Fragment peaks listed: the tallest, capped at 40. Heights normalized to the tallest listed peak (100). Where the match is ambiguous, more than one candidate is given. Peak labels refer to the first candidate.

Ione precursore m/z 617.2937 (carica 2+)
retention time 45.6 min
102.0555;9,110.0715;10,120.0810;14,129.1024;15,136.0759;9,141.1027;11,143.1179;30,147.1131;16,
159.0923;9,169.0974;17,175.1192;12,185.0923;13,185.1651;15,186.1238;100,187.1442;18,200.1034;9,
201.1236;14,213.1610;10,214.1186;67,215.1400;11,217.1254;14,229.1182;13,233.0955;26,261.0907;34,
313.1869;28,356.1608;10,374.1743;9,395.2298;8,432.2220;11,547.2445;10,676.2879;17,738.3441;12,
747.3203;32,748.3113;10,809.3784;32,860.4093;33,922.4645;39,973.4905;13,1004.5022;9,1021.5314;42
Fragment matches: y1 (175.1192), y4 (432.2220), y5 (547.2445), y6 (676.2879), y7 (747.3203), y8 (860.4093), y9 (973.4905), b2 (261.0907), b3 (374.1743), b3-H2O (356.1608), a1 (102.0555), a2 (233.0955)
First choice: EMILAEN(+0.98)AEGR
Certainty: confident
Next best: none
Elemental formula: C50H84N14O20S | Monoisotopic mass: 1232.5707 Da | Precursor mass error: +1.7 ppm | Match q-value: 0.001 | Observed mass: 1232.573 Da | Residues whose order the peaks leave open: E1-M2, A8-G10

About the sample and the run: Proteins were digested with trypsin. Fragmentation was done with HCD.